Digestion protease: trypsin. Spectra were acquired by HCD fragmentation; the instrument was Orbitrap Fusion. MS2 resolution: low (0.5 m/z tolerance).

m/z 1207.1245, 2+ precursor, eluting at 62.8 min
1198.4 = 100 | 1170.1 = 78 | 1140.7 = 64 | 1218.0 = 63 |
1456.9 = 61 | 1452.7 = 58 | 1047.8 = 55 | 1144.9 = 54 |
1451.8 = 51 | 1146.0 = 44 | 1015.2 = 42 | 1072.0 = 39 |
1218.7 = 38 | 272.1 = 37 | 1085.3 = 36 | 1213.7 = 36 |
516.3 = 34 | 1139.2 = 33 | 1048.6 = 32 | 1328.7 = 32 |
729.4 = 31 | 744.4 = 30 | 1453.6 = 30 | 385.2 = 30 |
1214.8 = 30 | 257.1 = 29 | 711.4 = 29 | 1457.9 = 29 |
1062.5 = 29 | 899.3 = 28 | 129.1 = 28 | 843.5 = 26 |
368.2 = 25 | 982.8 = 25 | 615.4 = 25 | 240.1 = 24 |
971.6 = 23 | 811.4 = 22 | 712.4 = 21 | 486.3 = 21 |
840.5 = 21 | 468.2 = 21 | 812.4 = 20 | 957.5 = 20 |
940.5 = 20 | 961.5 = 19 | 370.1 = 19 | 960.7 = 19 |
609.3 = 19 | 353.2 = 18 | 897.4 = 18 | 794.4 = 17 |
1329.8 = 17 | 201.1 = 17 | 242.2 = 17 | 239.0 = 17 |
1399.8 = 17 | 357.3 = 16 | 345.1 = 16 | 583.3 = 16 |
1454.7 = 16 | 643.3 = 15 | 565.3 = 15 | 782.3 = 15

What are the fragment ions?
516.3	y4+
615.4	y5+
744.4	y6+
843.5	y7+
971.6	y8+
1213.7	y10+
1328.7	y11+
1399.8	y12+
1456.9	y13+
1015.2	y18++
1072.0	y19++
201.1	b2+
272.1	b3+
385.2	b4+
486.3	b5+
729.4	b7+
957.5	b9+
129.1	y1-H2O+
1062.5	y19-H2O++
368.2	b4-NH3+
468.2	b5-H2O+
583.3	b6-NH3+
711.4	b7-H2O+
940.5	b9-NH3+
357.3	a4+
1198.4	parent-H2O++
1214.8	y10+ 13C
1329.8	y11+ 13C
1457.9	y13+ 13C

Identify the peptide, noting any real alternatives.
EAALTNEEVGADLEQVEVLQKK
Confidence: near certain, 99%

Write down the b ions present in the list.
b2, b3, b4, b5, b7 and b9.

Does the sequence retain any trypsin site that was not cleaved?
Cleavage was missed after K21, for a total of 1.

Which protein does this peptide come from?
Spectrin alpha chain, non-erythrocytic 1 (Sptan1, P16546), residues 1111 to 1132.